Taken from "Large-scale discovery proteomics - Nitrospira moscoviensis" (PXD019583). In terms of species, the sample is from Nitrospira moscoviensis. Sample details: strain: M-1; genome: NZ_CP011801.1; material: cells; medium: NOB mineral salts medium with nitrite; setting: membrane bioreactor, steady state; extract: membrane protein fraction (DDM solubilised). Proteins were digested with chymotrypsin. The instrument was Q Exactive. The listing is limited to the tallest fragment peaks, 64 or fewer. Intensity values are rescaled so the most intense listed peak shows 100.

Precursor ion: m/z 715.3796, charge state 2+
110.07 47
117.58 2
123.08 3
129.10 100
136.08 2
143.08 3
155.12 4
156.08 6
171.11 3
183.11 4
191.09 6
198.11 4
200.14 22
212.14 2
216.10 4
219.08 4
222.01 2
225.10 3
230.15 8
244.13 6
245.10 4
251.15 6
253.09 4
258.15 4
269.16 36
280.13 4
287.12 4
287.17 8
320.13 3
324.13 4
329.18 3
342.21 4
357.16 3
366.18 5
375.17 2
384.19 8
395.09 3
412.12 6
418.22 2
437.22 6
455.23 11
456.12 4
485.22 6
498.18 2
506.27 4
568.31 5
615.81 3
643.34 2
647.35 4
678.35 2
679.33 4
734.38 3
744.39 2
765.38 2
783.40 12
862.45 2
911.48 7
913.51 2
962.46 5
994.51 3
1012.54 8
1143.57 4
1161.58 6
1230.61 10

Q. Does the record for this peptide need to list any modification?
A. No, none.

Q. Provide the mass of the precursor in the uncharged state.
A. Neutral mass = 2 × (m/z − 1.00728) = 1428.745 Da.

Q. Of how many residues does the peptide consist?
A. The peptide has 13 residues.

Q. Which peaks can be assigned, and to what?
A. 269.16 y2 +HL | 384.19 y3 +D | 455.23 y4 +A | 568.31 y5 +I | 783.40 y7 +SQ | 911.48 y8 +K | 1012.54 y9 +T | 1143.57 y10 +M | 1230.61 y11 +S | 615.81 y11²⁺ | 200.14 b2 +AK | 287.17 b3 +S | 418.22 b4 +M | 647.35 b6 +TK | 734.38 b7 +S | 862.45 b8 +Q | 1161.58 b11 +IAD | 251.15 y2-H2O | 366.18 y3-H2O | 437.22 y4-H2O | 678.35 y6-H2O | 679.33 y6-NH3 | 765.38 y7-H2O | 183.11 b2-NH3 | 191.09 internal-SM-CO | 212.14 internal-TK-H2O | 216.10 internal-SQ | 219.08 internal-SM | 225.10 internal-DH-CO | 230.15 internal-TK | 253.09 internal-DH | 320.13 internal-SMT | 324.13 internal-ADH | 329.18 internal-SQI | 110.07 H immonium

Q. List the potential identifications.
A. AKSMTKSQIADHL (confidence 0.99)

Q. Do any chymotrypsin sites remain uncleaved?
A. None present.

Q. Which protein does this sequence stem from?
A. Viral histone-like protein (hupB, A0A0K2GIF8), residues 2 to 14.